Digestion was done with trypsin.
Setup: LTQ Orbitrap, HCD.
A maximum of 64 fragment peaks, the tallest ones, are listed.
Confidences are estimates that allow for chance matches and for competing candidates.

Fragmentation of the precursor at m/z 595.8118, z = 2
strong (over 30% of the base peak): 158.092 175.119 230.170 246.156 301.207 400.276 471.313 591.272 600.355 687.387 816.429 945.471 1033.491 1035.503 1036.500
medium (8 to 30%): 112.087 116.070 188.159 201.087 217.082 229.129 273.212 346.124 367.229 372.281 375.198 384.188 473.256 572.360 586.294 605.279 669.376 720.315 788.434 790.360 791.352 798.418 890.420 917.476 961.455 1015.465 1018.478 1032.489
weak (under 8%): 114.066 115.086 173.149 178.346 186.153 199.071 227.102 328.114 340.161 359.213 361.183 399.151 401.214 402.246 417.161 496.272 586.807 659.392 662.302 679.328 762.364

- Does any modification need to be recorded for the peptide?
  Yes, modified as follows: a TMT 6/10/11-plex tag on the N-terminus.

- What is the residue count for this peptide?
  9 residues.

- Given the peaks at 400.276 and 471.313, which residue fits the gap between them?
  Subtraction gives 71.037, which matches the residue mass of alanine (A) (71.037).

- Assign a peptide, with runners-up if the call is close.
  - [TMT6plex]-AVAESEEAR (very strong, 99%)

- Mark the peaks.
  y1 175.119, y2 246.156, y3 375.198, y5 591.272, y6 720.315, y7 791.352, y8 890.420, b1 301.207, b2 400.276, b3 471.313, b4 600.355, b5 687.387, b6 816.429, b7 945.471, y1-17 158.092, y2-17 229.129, b5-18 669.376, b6-18 798.418, a1 273.212, a2 372.281, a4 572.360, a5 659.392, a6 788.434, a7 917.476, p-18^2 586.807, int ES-18 199.071, int AE 201.087, int ES 217.082, int ESE-18 328.114, int ESE 346.124, int AESE 417.161, immonium R-17 112.087, intact tag 230.170

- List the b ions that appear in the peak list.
  b1, b2, b3, b4, b5, b6 and b7.